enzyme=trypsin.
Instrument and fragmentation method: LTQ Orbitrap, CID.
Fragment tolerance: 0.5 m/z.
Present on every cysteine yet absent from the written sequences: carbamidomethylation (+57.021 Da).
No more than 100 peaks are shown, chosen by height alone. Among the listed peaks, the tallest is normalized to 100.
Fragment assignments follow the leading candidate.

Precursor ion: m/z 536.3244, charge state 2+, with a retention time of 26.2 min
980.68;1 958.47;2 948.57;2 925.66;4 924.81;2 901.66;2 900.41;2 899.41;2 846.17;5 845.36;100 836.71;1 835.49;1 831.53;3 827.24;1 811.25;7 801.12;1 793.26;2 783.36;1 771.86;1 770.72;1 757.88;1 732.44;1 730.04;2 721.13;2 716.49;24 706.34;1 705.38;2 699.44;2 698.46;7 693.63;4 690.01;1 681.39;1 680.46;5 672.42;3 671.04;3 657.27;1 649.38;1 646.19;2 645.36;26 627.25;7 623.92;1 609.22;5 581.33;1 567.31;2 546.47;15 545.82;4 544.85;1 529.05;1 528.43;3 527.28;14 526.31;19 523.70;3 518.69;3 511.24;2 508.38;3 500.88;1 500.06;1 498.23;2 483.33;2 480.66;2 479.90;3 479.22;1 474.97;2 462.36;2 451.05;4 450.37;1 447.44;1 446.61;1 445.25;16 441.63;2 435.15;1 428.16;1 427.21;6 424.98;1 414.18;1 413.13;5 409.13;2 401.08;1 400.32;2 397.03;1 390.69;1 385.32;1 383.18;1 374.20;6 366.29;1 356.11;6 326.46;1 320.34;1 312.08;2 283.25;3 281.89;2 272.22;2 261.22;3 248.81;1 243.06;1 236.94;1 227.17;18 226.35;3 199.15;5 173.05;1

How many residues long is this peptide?
The peptide has 10 residues.

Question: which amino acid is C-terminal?
Lysine (K)

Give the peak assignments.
{"261.22": "y2 +NK", "374.20": "y3 +I", "445.25": "y4 +A", "546.47": "y5 +T", "645.36": "y6 +V", "716.49": "y7 +A", "845.36": "y8 +E", "479.90": "y9 2+ +L", "227.17": "b2 +IL", "526.31": "b5 +EAV", "925.66": "b9", "508.38": "b5-H2O", "609.22": "b6-H2O", "680.46": "b7-H2O", "199.15": "a2", "646.19": "y6 M+1", "681.39": "b7-H2O M+1", "846.17": "y8 M+1"}

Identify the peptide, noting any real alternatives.
ILEAVTAINK
ID confidence: 0.99
Alternatives: none

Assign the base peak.
m/z 845.36 is labelled y8, which refers to the last 8 residues (EAVTAINK), charge 1+.

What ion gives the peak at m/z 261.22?
m/z 261.22, ion y2, the last 2 residues (NK), charge 1+.